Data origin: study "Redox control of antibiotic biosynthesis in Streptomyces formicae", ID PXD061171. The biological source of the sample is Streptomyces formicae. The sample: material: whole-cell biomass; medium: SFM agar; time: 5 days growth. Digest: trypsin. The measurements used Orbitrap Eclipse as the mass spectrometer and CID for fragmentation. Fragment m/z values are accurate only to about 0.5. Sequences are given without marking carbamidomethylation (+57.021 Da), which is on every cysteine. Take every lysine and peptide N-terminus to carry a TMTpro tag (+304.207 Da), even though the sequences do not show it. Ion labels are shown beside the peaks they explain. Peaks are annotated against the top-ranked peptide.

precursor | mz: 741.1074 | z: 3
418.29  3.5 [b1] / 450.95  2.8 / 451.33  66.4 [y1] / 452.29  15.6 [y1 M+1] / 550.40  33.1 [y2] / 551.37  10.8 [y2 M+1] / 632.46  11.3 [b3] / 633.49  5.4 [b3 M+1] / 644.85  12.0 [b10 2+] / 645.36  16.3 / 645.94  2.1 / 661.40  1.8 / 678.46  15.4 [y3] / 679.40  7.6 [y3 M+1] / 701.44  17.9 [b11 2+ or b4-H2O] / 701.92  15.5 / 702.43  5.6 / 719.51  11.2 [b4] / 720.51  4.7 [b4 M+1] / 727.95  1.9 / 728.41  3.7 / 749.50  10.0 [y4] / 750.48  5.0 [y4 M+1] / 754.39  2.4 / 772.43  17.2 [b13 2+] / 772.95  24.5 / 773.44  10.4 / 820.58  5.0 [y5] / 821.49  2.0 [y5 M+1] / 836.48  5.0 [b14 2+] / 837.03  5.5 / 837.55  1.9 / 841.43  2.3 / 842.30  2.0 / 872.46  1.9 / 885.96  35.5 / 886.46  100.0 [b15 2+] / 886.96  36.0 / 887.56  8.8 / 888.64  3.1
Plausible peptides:
1. LTISPAGSQELAAQVK (confidence 99%)
Intensity explained: 66%
Bond coverage: 9 of 15
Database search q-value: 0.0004
Protein match: Molybdenum ABC transporter, periplasmic molybdenum-binding protein ModA (KY5_2512c, A0A291Q6W7)
Taxon: Streptomyces formicae
Neutral mass: 2220.300 Da
Order taken from the database: T2-I3, P5-E10